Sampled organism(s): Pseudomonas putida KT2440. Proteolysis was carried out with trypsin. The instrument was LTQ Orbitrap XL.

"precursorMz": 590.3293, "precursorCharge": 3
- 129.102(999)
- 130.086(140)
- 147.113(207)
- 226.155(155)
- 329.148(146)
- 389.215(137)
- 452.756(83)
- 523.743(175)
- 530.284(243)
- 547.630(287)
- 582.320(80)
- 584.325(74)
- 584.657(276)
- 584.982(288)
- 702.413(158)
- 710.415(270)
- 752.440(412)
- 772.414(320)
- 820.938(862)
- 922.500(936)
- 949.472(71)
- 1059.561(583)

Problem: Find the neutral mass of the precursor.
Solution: Neutral mass: 1767.966 Da; formula: (m/z − 1.00728) × 3.

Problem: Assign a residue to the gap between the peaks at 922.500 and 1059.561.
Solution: They sit 137.061 apart, and that matches histidine (H) (residue mass 137.059).

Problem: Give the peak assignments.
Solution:
mz,ion
147.113,y1
389.215,y4
702.413,y7
922.500,y9
1059.561,y10
530.284,y10(2+)
772.414,y15(2+)
820.938,y16(2+)
547.630,y16(3+)
226.155,b2
710.415,b7
452.756,b9(2+)
129.102,y1-H2O
130.086,y1-NH3
582.320,b11-NH3(2+)
584.325,precursor-H2O(3+)
584.657,precursor-NH3(3+)

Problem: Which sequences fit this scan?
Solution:
1. KPTGINVHGYLTVNGAK (prob. 90%)